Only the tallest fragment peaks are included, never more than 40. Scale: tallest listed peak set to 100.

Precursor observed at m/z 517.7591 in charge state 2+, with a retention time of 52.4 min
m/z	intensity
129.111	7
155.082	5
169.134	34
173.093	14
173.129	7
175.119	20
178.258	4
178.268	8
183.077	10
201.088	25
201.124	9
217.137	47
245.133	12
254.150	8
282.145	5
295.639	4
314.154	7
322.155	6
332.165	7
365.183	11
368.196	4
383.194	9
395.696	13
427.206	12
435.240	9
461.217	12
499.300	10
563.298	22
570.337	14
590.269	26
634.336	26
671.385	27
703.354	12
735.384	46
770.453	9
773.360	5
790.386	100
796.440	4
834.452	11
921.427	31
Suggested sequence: IMSLYHDR
Confidence in the match: high
Chemical formula: C45H71N13O13S
Backbone bonds with an ion: 6 of 7
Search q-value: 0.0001
Protein: Glutamine synthetase protein (glnA1, Q2KCB4)
Protein positions: 151-158
Labelled peaks:
129.111	7	?
155.082	5	?
169.134	34	?
173.093	14	?
173.129	7	int SL-CO
175.119	20	y1
178.258	4	?
178.268	8	?
183.077	10	?
201.088	25	?
201.124	9	int SL
217.137	47	a2
245.133	12	b2
254.150	8	?
282.145	5	?
295.639	4	y4 2+
314.154	7	b3-H2O
322.155	6	?
332.165	7	b3
365.183	11	?
368.196	4	?
383.194	9	?
395.696	13	y6 2+
427.206	12	y3
435.240	9	?
461.217	12	y7 2+
499.300	10	?
563.298	22	?
570.337	14	?
590.269	26	y4
634.336	26	?
671.385	27	?
703.354	12	y5
735.384	46	?
770.453	9	?
773.360	5	y6-NH3
790.386	100	y6
796.440	4	?
834.452	11	?
921.427	31	y7
Further peaks fit a co-eluting peptide: EAVTAQLM[Oxidation]R/2 at m/z 517.77, with 201.088 -> b2, 322.155 -> y2, 435.240 -> y3, 563.298 -> y4, 634.336 -> y5, 735.384 -> y6, 834.452 -> y7

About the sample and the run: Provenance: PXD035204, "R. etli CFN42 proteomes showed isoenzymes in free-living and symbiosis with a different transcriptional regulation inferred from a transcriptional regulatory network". The sample was prepared from Rhizobium etli CFN 42. Sample conditions: strain: CFN42; material: free-living cells; setting: free-living culture; time: 6 h growth; medium: minimal medium with ammonium chloride and succinate. The proteins were cleaved with trypsin. Recorded with HCD fragmentation (instrument: LTQ).